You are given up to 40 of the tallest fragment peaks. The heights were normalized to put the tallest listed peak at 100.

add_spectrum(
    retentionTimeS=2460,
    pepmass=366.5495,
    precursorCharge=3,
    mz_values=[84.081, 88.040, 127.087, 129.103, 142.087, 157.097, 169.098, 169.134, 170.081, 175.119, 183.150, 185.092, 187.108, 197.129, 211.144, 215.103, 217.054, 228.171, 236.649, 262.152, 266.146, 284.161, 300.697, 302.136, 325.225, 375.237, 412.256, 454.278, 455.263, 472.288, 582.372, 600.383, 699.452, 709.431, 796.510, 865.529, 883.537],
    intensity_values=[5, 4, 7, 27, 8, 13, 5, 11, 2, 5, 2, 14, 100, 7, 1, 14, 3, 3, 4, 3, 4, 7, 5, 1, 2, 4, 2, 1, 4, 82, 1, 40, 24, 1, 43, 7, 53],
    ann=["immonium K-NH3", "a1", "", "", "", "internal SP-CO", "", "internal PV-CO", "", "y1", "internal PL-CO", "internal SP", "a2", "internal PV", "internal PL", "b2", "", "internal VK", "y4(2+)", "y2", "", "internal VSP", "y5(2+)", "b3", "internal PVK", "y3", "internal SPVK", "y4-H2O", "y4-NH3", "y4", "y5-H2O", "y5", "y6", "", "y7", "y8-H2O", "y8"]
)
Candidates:
1. DVSPVKPLSR (prob. 99%)
Elemental formula: C48H84N14O15 | Theoretical neutral mass: 1096.6241 Da | Share of listed intensity explained: 89% | Bond coverage: 8 of 9 | From protein: Microprocessor complex subunit DGCR8 (DGCR8, Q8WYQ5) | Taxon: Homo sapiens | Residues the ladder does not order: D1-V2

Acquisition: Sample from Homo sapiens. Sample details: extract: MHC class I immunoprecipitated peptides. Prep note: protease digestion skipped. Which instrument? orbitrap.